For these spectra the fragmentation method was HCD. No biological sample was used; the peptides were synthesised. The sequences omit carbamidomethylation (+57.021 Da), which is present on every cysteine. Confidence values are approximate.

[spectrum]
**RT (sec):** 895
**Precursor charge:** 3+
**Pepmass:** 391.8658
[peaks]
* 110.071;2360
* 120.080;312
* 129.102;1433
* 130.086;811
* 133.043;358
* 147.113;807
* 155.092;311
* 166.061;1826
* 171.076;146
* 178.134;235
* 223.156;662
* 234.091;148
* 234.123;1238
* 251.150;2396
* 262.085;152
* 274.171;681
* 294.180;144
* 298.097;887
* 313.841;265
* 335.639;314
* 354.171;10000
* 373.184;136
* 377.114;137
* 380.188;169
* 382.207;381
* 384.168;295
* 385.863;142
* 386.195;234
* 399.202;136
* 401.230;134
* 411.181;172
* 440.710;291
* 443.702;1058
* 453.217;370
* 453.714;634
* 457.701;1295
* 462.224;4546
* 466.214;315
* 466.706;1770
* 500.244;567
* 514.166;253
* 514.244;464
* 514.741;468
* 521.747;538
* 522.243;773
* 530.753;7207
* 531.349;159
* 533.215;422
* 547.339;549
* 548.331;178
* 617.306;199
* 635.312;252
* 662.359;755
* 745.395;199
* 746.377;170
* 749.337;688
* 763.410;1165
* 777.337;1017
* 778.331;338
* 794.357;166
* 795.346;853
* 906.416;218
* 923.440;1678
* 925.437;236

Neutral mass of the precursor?
First m/z − 1.00728, then × 3: 1172.576 Da.

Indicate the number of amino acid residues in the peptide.
Its length is 9 residues.

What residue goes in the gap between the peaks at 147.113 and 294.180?
They sit 147.067 apart, and that matches phenylalanine (F) (residue mass 147.068).

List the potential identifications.
IHCTDRPFK (very high)

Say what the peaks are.
y1 +K: 147.113
y2 +F: 294.180
y4 +RP: 547.339
y4(2+): 274.171
y5 +D: 662.359
y6 +T: 763.410
y6(2+): 382.207
y7 +C: 923.440
y7(2+): 462.224
y8(2+) +H: 530.753
y8(3+): 354.171
b2 +IH: 251.150
b3 +C: 411.181
b7(2+): 440.710
b8(2+) +F: 514.244
y1-H2O: 129.102
y1-NH3: 130.086
y6-H2O: 745.395
y6-NH3: 746.377
y7-NH3: 906.416
y7-H2O(2+): 453.217
y7-NH3(2+): 453.714
y8-H2O(2+): 521.747
y8-NH3(2+): 522.243
a2: 223.156
precursor-H2O(3+): 385.863
precursor-NH3(3+): 386.195
internal CT-CO: 234.091
internal CT: 262.085
internal HC: 298.097
internal TDR: 373.184
internal CTD: 377.114
internal RPF: 401.230
internal CTDR: 533.215
imm H: 110.071
imm F: 120.080
imm C(cam): 133.043
b8(2+)+i: 514.741